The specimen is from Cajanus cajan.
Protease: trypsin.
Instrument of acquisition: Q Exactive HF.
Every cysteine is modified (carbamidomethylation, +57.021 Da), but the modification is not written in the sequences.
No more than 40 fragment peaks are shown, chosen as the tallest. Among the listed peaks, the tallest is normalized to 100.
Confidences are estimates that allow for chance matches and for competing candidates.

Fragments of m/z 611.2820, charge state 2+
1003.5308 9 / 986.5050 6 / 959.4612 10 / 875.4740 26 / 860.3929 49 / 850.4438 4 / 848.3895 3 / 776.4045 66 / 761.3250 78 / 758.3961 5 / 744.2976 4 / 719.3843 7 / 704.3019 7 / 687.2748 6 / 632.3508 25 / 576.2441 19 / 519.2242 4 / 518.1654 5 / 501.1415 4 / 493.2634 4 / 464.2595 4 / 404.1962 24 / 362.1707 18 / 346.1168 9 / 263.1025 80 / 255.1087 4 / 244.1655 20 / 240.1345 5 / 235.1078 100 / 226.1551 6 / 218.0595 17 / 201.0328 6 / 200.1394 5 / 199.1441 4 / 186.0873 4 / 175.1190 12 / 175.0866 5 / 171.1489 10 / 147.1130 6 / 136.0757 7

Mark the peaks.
[(147.1130, "y1"), (171.1489, "internal-VV-CO"), (186.0873, "internal-GQ"), (199.1441, "internal-VV"), (226.1551, "y2-H2O"), (235.1078, "a2"), (244.1655, "y2"), (263.1025, "b2"), (362.1707, "b3"), (404.1962, "y3"), (519.2242, "y4"), (576.2441, "y5"), (687.2748, "y6-NH3"), (704.3019, "y6"), (744.2976, "y7-NH3"), (761.3250, "y7"), (860.3929, "y8"), (959.4612, "y9")]

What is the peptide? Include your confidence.
DFVVGQGDCPK, 99%